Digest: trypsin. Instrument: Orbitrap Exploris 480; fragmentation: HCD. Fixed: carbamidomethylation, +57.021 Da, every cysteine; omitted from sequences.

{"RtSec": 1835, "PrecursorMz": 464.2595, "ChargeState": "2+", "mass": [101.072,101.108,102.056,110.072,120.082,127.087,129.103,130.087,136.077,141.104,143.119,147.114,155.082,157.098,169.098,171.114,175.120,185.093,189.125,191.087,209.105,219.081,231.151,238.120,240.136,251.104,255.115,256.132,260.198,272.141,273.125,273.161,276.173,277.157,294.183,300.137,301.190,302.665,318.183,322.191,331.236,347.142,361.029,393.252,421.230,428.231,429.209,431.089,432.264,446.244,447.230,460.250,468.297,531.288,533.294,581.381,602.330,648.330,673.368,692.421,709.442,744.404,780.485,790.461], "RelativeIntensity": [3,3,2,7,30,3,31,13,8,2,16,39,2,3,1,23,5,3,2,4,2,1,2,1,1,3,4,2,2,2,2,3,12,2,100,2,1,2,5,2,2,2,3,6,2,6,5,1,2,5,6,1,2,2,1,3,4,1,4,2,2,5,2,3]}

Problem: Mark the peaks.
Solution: {"147.114": "y1 +K", "260.198": "y2 +L", "331.236": "y3 +A", "468.297": "y4 +H", "581.381": "y5 +I", "709.442": "y6 +Q", "780.485": "y7 +A", "219.081": "b2 +M[+15.9949]A", "347.142": "b3 +Q", "129.103": "y1-H2O", "130.087": "y1-NH3", "692.421": "y6-NH3", "155.082": "b2-CH4SO", "191.087": "a2", "432.264": "prec-CH4SO^2", "101.072": "imm Q", "101.108": "imm K", "110.072": "imm H"}

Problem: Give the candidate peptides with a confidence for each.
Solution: M[+15.9949]AQIHALK (confidence 99%)
Likely interfering peptide: SPAAAAAVDR, charge 2, m/z 464.75; its peaks: y1 175.120, b2 185.093, b3 256.132, y6 602.330, y7 673.368, y8 744.404